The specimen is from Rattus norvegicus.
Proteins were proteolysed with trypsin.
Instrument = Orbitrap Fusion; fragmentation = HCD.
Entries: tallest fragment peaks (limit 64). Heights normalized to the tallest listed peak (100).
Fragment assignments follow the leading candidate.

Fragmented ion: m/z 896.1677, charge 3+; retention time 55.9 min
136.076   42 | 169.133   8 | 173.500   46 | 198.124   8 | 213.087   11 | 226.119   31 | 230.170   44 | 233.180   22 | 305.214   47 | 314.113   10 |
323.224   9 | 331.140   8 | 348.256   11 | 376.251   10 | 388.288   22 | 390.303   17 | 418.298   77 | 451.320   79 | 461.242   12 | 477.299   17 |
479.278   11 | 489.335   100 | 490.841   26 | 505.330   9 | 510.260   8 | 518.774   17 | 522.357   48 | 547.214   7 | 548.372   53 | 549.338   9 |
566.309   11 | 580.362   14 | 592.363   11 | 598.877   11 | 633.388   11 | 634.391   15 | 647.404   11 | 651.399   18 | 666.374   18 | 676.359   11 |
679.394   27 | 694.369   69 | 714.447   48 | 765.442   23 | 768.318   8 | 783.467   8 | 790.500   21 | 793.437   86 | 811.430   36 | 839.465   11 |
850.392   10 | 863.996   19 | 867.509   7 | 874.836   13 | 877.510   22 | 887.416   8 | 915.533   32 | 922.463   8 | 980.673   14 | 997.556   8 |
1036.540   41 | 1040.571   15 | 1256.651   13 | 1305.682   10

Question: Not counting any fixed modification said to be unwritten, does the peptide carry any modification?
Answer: Yes. Present: a TMTpro tag on the N-terminus, oxidation on M8, a TMTpro tag on K14 and a TMTpro tag on K16.

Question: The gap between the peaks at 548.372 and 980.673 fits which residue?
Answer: The gap comes to 432.301. The residue that fits is lysine (K) with a TMTpro tag, residue mass 432.302.

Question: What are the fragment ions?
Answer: 451.32: y1, 548.37: y2, 980.67: y3, 490.84: y3^2+, 598.88: y5^2+, 479.28: b2, 566.31: b3, 694.37: b4, 793.44: b5, 676.36: b4-H2O, 666.37: a4, 765.44: a5, 874.84: p-CH4SO^3+, 305.21: tag ion

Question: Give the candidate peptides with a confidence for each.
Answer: [TMTpro]-SSSQVPPM[Oxidation]LQDTDK[TMTpro]PK[TMTpro] - secure

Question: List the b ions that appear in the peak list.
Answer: b2, b3, b4 and b5.